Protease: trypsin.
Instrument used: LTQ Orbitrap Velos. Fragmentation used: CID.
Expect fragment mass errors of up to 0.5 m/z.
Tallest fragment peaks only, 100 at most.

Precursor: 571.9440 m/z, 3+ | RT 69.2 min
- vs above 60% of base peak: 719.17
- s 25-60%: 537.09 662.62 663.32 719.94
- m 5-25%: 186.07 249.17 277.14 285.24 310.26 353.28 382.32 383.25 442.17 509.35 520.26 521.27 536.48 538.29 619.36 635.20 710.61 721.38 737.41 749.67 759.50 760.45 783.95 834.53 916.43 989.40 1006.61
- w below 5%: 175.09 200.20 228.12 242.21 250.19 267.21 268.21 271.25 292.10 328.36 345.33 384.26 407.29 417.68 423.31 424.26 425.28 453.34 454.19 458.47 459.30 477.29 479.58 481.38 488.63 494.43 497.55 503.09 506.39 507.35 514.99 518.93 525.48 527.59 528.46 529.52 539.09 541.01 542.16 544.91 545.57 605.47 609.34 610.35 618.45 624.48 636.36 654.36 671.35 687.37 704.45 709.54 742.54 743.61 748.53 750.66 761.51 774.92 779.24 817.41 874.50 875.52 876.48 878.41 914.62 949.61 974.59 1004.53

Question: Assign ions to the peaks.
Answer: [(618.45, "y5"), (834.53, "y7 +SE"), (619.36, "y10++ +ENC[+57.0215]"), (662.62, "y11++ +S"), (719.17, "y12++ +L"), (783.95, "y13++ +E"), (277.14, "b2 +FE"), (477.29, "b4 +LS"), (249.17, "a2")]

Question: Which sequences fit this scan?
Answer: {"FELSENC[+57.0215]SER[+10.0083]PGLR[+10.0083]": "99%"}

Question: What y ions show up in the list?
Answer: y5, y7, y10, y11, y12 and y13.

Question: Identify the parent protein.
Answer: Dynactin subunit 1 (DCTN1, Q14203), residues 630 to 643.